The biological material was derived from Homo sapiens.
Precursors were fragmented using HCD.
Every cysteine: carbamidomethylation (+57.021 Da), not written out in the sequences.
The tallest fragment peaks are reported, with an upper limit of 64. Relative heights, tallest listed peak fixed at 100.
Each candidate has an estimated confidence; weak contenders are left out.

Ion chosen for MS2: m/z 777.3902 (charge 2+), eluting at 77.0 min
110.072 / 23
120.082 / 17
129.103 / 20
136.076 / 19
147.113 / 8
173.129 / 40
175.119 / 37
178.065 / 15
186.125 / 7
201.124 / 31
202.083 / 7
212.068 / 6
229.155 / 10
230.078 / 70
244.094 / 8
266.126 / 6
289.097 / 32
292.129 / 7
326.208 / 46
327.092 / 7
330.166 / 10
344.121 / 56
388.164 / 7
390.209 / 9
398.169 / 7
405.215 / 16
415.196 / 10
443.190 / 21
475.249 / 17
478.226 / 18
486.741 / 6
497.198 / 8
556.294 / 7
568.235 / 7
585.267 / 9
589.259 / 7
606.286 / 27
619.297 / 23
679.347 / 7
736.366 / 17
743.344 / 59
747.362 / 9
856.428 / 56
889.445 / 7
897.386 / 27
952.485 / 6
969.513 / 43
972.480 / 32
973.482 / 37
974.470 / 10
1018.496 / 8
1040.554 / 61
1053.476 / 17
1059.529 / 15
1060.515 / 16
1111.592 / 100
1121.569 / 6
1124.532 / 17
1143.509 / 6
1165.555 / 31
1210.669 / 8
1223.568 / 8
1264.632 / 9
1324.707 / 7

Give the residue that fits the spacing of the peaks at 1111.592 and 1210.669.
gap=99.077; residue=valine (V); residue mass=99.068

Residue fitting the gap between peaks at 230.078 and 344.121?
The step is 114.043; asparagine (N) has residue mass 114.043 and matches it.

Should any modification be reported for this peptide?
No.

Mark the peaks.
175.12,y(1)
478.23,y(4)
606.29,y(5)
743.34,y(6)
856.43,y(7)
969.51,y(8)
1040.55,y(9)
1111.59,y(10)
556.29,y(10)++
1210.67,y(11)
1324.71,y(12)
230.08,b(2)
344.12,b(3)
443.19,b(4)
585.27,b(6)
1264.63,b(12)
589.26,y(5)-NH3
952.49,y(8)-NH3
212.07,b(2)-H2O
327.09,b(3)-NH3
497.20,b(5)-NH3
568.24,b(6)-NH3
1059.53,b(10)-NH3
202.08,a(2)
415.20,a(4)
266.13,int HQ
110.07,Imm-H

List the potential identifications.
NDNVAALLHQSTDR
Assignment confidence: secure

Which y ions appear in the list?
y1, y4, y5, y6, y7, y8, y9, y10, y11 and y12.

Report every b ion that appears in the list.
b2, b3, b4, b6 and b12.